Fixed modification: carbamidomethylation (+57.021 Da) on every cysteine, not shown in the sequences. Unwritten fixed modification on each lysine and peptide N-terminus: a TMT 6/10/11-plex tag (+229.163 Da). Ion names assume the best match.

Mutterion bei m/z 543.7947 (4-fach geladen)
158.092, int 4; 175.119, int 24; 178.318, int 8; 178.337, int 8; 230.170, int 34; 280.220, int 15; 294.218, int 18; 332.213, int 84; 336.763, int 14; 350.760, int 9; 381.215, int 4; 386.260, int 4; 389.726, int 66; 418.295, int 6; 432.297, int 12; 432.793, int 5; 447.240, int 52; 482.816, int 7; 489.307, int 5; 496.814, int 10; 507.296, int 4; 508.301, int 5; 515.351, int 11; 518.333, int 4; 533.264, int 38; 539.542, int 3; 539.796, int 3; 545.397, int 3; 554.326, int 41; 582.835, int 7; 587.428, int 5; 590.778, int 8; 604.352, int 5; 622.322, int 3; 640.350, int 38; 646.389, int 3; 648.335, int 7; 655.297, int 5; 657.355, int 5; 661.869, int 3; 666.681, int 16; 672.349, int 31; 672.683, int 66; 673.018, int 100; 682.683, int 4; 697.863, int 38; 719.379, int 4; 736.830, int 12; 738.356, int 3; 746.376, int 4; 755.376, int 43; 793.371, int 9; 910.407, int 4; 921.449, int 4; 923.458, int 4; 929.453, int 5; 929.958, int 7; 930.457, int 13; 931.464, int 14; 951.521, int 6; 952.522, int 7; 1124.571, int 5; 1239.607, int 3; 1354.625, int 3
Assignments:
* 175.119 = y1+
* 332.213 = y3++
* 389.726 = y4++
* 447.240 = y5++
* 533.264 = y7++
* 590.778 = y8++
* 655.297 = y9++
* 736.830 = y10++
* 793.371 = y11++
* 587.428 = b1+
* 294.218 = b1++
* 350.760 = b2++
* 496.814 = b4++
* 554.326 = b5++
* 582.835 = b6++
* 640.350 = b7++
* 697.863 = b8++
* 755.376 = b9++
* 666.681 = b11+++
* 158.092 = y1-NH3+
* 515.351 = y2-NH3+
* 646.389 = y3-NH3+
* 381.215 = y4-NH3++
* 746.376 = b9-H2O++
* 539.542 = p-NH3++++
* 489.307 = internal MK
* 230.170 = cleaved tag
* 539.796 = p-NH3++++ M+1
Leading candidate: KIYEDGDDDMKR (confidence 0.99)
Calculated monoisotopic mass: 2171.1501 Da; Precursor error: -0.2 ppm; Intensity explained: 60%; Cleavages seen: 10 of 11; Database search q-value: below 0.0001; From protein: Calcyclin-binding protein (CACYBP, Q9HB71); Measured neutral mass: 2171.150 Da

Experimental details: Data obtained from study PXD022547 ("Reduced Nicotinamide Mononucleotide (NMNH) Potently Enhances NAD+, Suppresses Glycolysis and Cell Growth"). The analysed material came from Homo sapiens. Recorded for this sample: material: cultured cells. Peptides were generated by digestion with trypsin. Acquisition: HCD on Orbitrap Fusion Lumos.